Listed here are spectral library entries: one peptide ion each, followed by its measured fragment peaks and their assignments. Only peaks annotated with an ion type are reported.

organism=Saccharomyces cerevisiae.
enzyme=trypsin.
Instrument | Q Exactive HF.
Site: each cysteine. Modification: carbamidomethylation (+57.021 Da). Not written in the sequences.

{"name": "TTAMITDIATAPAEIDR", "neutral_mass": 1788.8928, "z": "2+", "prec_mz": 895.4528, "data": [[158.092, 6, "y1-NH3"], [175.119, 84, "y1"], [185.092, 62, "b2-H2O"], [201.123, 26, "int(DI-CO)"], [217.136, 6, "int(MI-CO)"], [229.118, 24, "int(DI)"], [245.132, 9, "int(MI)"], [256.129, 94, "b3-H2O"], [270.145, 8, "int(TAP)"], [273.120, 9, "y2-NH3"], [274.139, 71, "b3"], [298.138, 30, "int(PAE)"], [377.184, 20, "a4"], [403.230, 22, "y3"], [405.179, 28, "b4"], [411.224, 10, "int(PAEI)"], [500.253, 6, "b5-H2O"], [526.253, 6, "int(PAEID)"], [683.337, 10, "y6-NH3"], [700.362, 72, "y6"], [754.367, 6, "y7-NH3"], [771.400, 51, "y7"], [872.448, 62, "y8"], [943.484, 100, "y9"], [1056.563, 59, "y10"], [1171.600, 37, "y11"], [1272.638, 96, "y12"], [1385.728, 29, "y13"]]}
Estimated confidence: 99%

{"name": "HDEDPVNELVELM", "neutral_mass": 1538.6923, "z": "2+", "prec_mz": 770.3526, "data": [[110.071, 6, "imm H"], [150.058, 30, "y1"], [169.133, 8, "int(PV-CO)"], [197.128, 8, "int(PV)"], [201.123, 5, "int(VE-CO)"], [226.082, 7, "int(NE-H2O)"], [229.118, 20, "int(VE)"], [244.093, 37, "int(NE)"], [253.093, 8, "b2"], [263.142, 21, "y2"], [311.171, 10, "int(PVN)"], [347.146, 6, "b6^2"], [357.175, 6, "int(NEL)"], [364.123, 5, "b3-H2O"], [404.168, 6, "b7^2"], [440.213, 7, "int(PVNE)"], [468.687, 21, "b8^2"], [497.163, 51, "b4"], [594.215, 10, "b5"], [665.284, 7, "a6"], [693.282, 68, "b6"], [807.325, 36, "b7"], [936.370, 100, "b8"], [1049.450, 32, "b9"]]}
Estimated confidence: 99%

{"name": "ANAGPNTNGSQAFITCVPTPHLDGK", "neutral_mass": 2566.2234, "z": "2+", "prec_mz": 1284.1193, "data": [[186.087, 6, "b2"], [204.134, 8, "y2"], [212.103, 20, "int(PN)"], [216.098, 4, "int(NT)"], [235.119, 49, "int(PH)"], [262.084, 4, "int(TC)"], [269.124, 7, "int(GPN)"], [297.119, 4, "b4-NH3"], [313.152, 4, "int(PNT)"], [319.161, 6, "y3"], [348.205, 6, "int(PHL)"], [370.171, 7, "int(GPNT)"], [394.174, 6, "b5-NH3"], [432.245, 19, "y4"], [463.229, 26, "int(PHLD)"], [569.306, 19, "y5"], [609.263, 5, "b7-NH3"], [648.347, 20, "y6-H2O"], [661.331, 13, "int(PTPHLD)"], [666.357, 100, "y6"], [846.446, 14, "y8-H2O"], [864.456, 71, "y8"], [963.519, 6, "y9"], [1224.598, 19, "y11"], [1337.697, 6, "y12"], [1484.764, 8, "y13"], [1555.785, 5, "y14"]]}
Estimated confidence: 99%

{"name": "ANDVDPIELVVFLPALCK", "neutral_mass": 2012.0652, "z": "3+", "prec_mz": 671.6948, "data": [[141.102, 11, "int(PA-CO)"], [147.113, 3, "y1"], [158.092, 4, "a2"], [169.097, 40, "int(PA)"], [183.149, 29, "int(PI-CO)"], [186.087, 15, "b2"], [199.144, 9, "int(VV)"], [211.144, 22, "int(PI)"], [215.103, 3, "int(DV)"], [219.149, 12, "int(VF-CO)"], [230.077, 9, "int(ND)"], [233.165, 5, "int(FL-CO)"], [243.134, 10, "int(IE)"], [246.128, 3, "int(LC-CO)"], [247.144, 12, "int(VF)"], [261.159, 3, "int(FL)"], [274.122, 9, "int(LC)"], [282.181, 25, "int(LPA)"], [289.132, 11, "y2-H2O"], [294.662, 6, "y5^2"], [301.114, 26, "b3"], [307.143, 63, "y2"], [326.171, 4, "int(DPI)"], [340.186, 31, "int(PIE)"], [345.159, 2, "int(ALC)"], [351.202, 4, "y6^2"], [420.227, 27, "y3"], [429.250, 4, "int(FLPA)"], [442.212, 14, "int(PALC)"], [453.270, 16, "int(PIEL)"], [491.264, 13, "y4"], [588.317, 100, "y5"], [701.400, 15, "y6"], [708.321, 3, "b7-NH3"], [725.346, 8, "b7"], [837.365, 3, "b8-NH3"], [848.472, 17, "y7"], [854.387, 22, "b8"], [947.539, 11, "y8"], [967.473, 11, "b9"]]}
Estimated confidence: 99%

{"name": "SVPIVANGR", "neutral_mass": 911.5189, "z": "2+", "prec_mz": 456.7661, "data": [[70.066, 89, "imm P"], [86.097, 55, "imm L/I"], [158.092, 6, "y1-NH3"], [159.113, 50, "a2"], [169.097, 3, "b2-H2O"], [171.113, 3, "int(VA)"], [175.119, 16, "y1"], [183.149, 89, "int(PI-CO)"], [187.108, 6, "b2"], [197.128, 7, "int(VP)"], [211.144, 33, "int(PI)"], [232.140, 3, "y2"], [285.156, 3, "int(VAN)"], [310.212, 5, "int(VPI)"], [329.156, 6, "y3-NH3"], [346.183, 6, "y3"], [363.716, 3, "y7^2"], [400.194, 4, "y4-NH3"], [417.220, 33, "y4"], [499.261, 4, "y5-NH3"], [516.289, 100, "y5"], [629.373, 29, "y6"], [726.425, 12, "y7"]]}
Estimated confidence: 99%